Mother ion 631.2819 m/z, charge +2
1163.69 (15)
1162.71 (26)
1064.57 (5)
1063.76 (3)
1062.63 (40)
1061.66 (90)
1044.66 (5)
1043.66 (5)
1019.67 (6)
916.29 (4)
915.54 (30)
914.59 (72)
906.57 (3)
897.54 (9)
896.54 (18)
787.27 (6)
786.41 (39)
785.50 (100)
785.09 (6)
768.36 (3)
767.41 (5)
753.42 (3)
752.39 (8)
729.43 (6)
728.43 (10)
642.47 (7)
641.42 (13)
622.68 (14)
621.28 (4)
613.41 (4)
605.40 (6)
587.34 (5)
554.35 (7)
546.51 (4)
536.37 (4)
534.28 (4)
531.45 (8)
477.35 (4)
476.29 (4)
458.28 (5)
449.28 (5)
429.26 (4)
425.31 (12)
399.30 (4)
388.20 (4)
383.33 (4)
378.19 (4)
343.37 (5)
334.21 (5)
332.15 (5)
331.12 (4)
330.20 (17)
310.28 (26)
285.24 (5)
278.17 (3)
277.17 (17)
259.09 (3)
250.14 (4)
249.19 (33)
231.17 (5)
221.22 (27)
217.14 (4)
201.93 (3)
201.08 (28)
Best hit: VTFEGSSEDYK
Chance of being right: 99%
Modifications: none | Chemical formula: C55H80N12O22 | Theoretical neutral mass: 1260.5510 Da | Intensity explained: 71% | Bond coverage: 9 of 10 | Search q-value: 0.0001 | Precursor neutral mass: 1260.549 Da
Fragment assignments: 201.08 -> b2, 310.28 -> y2, 330.20 -> b3-H2O, 425.31 -> y3, 477.35 -> b4, 531.45 -> y9++, 534.28 -> b5, 536.37 -> y4-H2O, 554.35 -> y4, 621.28 -> b6, 622.68 -> parent-H2O++, 641.42 -> y5, 642.47 -> y5 M+1, 728.43 -> y6, 767.41 -> y7-H2O, 785.50 -> y7, 786.41 -> y7 M+1, 896.54 -> y8-H2O, 897.54 -> y8-H2O M+1, 914.59 -> y8, 915.54 -> y8 M+1, 1061.66 -> y9, 1062.63 -> y9 M+1, 1162.71 -> y10, 1163.69 -> y10 M+1

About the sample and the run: The sample was taken from Arabidopsis thaliana. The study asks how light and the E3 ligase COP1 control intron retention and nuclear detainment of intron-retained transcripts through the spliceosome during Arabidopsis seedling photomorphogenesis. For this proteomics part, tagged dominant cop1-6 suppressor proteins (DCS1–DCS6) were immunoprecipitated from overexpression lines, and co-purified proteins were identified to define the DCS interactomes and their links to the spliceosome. The sample was digested using trypsin. Data were collected with HCD fragmentation on Orbitrap Fusion. Expect fragment mass errors of up to 0.5 m/z.